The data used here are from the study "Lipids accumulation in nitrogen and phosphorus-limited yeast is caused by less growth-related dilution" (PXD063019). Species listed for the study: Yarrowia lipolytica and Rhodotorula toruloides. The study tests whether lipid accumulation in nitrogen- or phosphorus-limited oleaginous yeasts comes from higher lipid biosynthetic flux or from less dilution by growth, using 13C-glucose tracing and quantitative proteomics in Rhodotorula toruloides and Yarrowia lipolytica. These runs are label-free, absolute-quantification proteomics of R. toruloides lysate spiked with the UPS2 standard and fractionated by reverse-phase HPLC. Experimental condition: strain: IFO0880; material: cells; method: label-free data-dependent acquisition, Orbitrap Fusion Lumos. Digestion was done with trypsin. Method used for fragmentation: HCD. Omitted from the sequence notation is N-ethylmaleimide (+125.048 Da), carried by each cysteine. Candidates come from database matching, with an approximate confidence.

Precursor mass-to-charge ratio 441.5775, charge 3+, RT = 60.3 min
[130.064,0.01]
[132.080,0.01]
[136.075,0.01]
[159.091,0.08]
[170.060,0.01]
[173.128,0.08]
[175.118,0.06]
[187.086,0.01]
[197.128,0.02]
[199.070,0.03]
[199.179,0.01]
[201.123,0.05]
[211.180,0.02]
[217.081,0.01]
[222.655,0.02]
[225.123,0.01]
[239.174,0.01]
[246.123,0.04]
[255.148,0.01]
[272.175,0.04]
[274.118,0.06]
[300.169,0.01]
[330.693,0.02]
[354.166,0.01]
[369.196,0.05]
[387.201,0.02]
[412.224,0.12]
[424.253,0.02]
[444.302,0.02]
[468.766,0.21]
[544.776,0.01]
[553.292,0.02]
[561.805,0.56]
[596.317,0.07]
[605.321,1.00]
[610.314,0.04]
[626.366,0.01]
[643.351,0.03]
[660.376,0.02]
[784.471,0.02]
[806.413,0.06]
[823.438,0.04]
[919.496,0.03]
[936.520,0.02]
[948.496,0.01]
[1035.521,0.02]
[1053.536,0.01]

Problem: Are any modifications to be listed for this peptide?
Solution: None.

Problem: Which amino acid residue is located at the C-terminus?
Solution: That is arginine (R).

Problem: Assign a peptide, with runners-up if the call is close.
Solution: ISWLYSELRR
Reliability: 99%
Other possibilities: none

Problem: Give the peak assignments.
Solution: 175.118 y1, 444.302 y3, 222.655 y3^2+, 660.376 y5, 330.693 y5^2+, 823.438 y6, 412.224 y6^2+, 936.520 y7, 468.766 y7^2+, 561.805 y8^2+, 605.321 y9^2+, 201.123 b2, 387.201 b3, 643.351 y5-NH3, 806.413 y6-NH3, 919.496 y7-NH3, 553.292 y8-NH3^2+, 596.317 y9-H2O^2+, 173.128 a2, 199.070 internal SE-H2O, 217.081 internal SE, 246.123 internal SW-CO, 272.175 internal WL-CO, 274.118 internal SW, 300.169 internal WL, 136.075 imm Y, 159.091 imm W

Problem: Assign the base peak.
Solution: The ion observed at m/z 605.321 is y9^2+. It represents the last 9 residues (SWLYSELRR), charge 2+.